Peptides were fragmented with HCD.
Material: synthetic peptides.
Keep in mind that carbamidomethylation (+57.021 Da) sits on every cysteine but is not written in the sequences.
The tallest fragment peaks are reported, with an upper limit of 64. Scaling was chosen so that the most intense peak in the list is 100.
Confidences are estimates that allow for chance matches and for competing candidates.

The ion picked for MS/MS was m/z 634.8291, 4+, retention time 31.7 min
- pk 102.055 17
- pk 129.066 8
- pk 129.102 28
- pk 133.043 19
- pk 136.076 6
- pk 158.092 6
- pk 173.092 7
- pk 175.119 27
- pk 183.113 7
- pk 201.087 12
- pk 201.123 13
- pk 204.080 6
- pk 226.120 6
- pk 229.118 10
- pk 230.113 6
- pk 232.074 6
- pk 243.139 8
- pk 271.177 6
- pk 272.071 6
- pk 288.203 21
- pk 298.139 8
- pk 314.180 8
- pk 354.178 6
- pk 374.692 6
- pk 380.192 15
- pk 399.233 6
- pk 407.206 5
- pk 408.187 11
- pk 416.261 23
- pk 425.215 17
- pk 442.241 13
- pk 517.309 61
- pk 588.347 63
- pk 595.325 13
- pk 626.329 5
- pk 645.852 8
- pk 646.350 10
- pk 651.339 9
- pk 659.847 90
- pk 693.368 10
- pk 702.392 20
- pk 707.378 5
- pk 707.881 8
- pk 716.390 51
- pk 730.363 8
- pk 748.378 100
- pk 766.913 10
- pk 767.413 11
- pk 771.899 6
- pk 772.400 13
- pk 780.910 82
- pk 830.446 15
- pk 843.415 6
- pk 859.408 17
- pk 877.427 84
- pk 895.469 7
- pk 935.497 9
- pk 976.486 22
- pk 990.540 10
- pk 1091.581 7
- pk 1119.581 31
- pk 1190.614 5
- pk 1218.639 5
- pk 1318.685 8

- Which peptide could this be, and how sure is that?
  KNAQPSPARAPAELEVECATQLR, almost certain

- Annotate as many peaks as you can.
  y1 175.119, y2 288.203, y3 416.261, y4 517.309, y5 588.347, y6 748.378, y6^2 374.692, y7 877.427, y8 976.486, b3 314.180, b4 442.241, b6 626.329, b12^2 595.325, b13 1318.685, b13^2 659.847, b14^2 716.390, b15^2 780.910, b16^2 830.446, y1-17 158.092, y2-17 271.177, y3-17 399.233, y6-18 730.363, y7-18 859.408, b2-17 226.120, b4-17 425.215, b13-17^2 651.339, b14-18^2 707.378, b14-17^2 707.881, b15-18^2 771.899, b15-17^2 772.400, int. AT 173.092, int. AE 201.087, int. EV-28 201.123, int. CA-28 204.080, int. EV 229.118, int. TQ 230.113, int. CA 232.074, int. PAE 298.139, immonium E 102.055, immonium C(cam) 133.043